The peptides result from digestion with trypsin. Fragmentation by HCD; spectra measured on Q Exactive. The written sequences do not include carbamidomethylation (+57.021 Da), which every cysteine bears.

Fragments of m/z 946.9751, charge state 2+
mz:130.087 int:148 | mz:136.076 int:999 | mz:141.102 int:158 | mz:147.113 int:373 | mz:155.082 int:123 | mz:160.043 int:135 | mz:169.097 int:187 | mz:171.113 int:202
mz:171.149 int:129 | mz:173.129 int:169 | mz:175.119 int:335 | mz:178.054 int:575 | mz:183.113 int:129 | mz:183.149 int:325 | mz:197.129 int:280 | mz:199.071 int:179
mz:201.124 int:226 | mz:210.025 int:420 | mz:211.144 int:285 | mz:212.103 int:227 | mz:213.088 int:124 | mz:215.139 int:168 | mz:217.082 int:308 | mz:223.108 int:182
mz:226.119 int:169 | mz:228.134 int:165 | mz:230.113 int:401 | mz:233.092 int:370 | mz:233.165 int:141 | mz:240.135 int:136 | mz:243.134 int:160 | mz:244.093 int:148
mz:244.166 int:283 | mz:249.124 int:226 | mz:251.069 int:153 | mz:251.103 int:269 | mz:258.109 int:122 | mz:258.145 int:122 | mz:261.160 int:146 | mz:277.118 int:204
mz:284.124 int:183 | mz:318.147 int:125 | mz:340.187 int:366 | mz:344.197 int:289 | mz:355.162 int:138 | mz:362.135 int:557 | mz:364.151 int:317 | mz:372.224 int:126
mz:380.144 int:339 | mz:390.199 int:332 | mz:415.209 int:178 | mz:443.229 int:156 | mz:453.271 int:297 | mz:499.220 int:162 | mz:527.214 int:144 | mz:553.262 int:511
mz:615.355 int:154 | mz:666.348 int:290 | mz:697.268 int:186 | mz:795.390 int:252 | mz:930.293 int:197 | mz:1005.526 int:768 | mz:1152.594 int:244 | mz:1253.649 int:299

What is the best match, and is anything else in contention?
YSEFITFPIELYNEK, firm

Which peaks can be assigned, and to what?
  130.087 y1-NH3
  136.076 imm Y
  147.113 y1
  223.108 a2
  233.092 b2-H2O
  251.103 b2
  258.145 y2-H2O
  340.187 internal PIE
  362.135 b3-H2O
  364.151 internal SEF
  380.144 b3
  390.199 y3
  453.271 internal PIEL
  499.220 a4
  527.214 b4
  553.262 y4
  666.348 y5
  795.390 y6
  1005.526 y8
  1152.594 y9
  1253.649 y10

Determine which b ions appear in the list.
b2, b3 and b4.

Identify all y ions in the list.
y1, y3, y4, y5, y6, y8, y9 and y10.